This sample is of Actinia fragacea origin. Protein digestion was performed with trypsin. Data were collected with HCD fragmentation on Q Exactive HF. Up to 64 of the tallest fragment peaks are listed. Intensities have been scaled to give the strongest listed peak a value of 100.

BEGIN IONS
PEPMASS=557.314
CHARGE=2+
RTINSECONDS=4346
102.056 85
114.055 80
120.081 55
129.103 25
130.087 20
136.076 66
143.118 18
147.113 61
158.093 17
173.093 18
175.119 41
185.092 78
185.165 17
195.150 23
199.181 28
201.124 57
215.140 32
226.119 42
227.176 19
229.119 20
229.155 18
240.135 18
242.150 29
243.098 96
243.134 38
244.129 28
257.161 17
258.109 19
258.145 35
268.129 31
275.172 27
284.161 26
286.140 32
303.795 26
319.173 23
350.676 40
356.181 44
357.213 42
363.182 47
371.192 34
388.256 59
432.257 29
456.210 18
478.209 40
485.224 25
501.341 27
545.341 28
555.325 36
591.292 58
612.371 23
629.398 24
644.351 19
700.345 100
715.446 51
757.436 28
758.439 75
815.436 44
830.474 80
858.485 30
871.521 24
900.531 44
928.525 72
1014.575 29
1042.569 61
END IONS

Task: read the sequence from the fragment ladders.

Precursor m/z 557.314 at 2+ works out to 1112.613 Da neutral mass.

From the C-terminus, the y series, with water plus one proton (19.018) as its origin:
y1 147.113: +128.095 = K
y2 275.172: +128.059 = Q
y3 388.256: +113.084 = L/I
y4 501.341: +113.085 = L/I
y5 629.398: +128.057 = Q
y6 758.439: +129.041 = E
y7 871.521: +113.082 = L/I
What remains between the final y ion and the whole peptide (MH+)? 242.10 = a mass that would fit N + Q

Beginning at a proton (1.007), read the b ions from the N-terminus:
b1 114.055: +113.048 = A with the terminal +42.01
b2 243.098: +129.043 = E
b3 356.181: +113.083 = L/I
b4 485.224: +129.043 = E

Matched to [Acetyl]-AELEQILQK, 1112.608 Da calc. The steps do not tell L from I, so the letters chosen there are not shown by the ladders.

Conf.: confident
Marked peaks: 243.098 (b2), 102.056 (Imm-E), 114.055 (b1), 758.439 (y6), 147.113 (y1), 388.256 (y3), 356.181 (b3), 258.145 (y2-NH3), 371.192 (int. LEQ), 501.341 (y4), 275.172 (y2), 129.103 (y1-H2O), 485.224 (b4), 629.398 (y5), 871.521 (y7), 612.371 (y5-NH3), 130.087 (y1-NH3), 257.161 (y2-H2O)